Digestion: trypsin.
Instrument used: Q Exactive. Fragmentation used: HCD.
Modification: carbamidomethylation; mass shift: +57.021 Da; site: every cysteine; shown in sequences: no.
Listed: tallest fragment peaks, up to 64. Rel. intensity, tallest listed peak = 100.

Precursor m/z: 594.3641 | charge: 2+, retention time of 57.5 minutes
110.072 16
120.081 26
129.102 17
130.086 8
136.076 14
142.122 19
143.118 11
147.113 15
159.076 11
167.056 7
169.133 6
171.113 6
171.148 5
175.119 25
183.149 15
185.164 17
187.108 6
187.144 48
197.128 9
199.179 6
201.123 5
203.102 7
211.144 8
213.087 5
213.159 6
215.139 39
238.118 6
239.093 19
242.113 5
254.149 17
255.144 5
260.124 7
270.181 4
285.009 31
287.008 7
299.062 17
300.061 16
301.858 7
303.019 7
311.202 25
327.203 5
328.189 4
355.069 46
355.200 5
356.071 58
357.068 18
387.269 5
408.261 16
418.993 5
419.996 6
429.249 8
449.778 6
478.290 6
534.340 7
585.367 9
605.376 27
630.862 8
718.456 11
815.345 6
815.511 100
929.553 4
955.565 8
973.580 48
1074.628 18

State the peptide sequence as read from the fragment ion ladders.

The 2+ precursor ion, m/z 594.3641, has neutral mass 1186.714 Da.

y ladder (C-terminus first), start = water + proton (19.018):
y1 175.119: +156.101 = R
y3 387.269: +212.150 = perhaps L/I + V (order unknown)
y4 534.340: +147.071 = F
y5 605.376: +71.036 = A
y6 718.456: +113.080 = L/I
y7 815.511: +97.055 = P
y9 973.580: +158.069 = perhaps A + S, or G + T (order unknown)
y10 1074.628: +101.048 = T
Remaining mass between the last y ion and MH+: 113.09 = L/I

Combined: LT{158.069}PLAF{212.150}R. These steps give only the mass of each gap. Leu and Ile weigh the same, so both are written L.

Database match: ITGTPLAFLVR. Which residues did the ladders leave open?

The gap of 158.069 is GT, calculated 158.069.
The gap of 212.150 is LV, calculated 212.152.
Calculated mass 1186.707 Da; observed 1186.714 Da.

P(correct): 99%
Assigned peaks:
y7	815.511
y9	973.580
a2	187.144
b2	215.139
y5	605.376
immonium F	120.081
y1	175.119
y10	1074.628
b3-H2O	254.149
int LV-CO	185.164
y7++	408.261
int PL-CO	183.149
int TG	159.076
y6	718.456
b2-H2O	197.128
int PL	211.144
int PLAF	429.249
y9-H2O	955.565
y4	534.340
int TGT	260.124
y8-H2O++	449.778
int LV	213.159
y9-H2O++	478.290
y3	387.269
int TGT-H2O	242.113
b4-H2O	355.200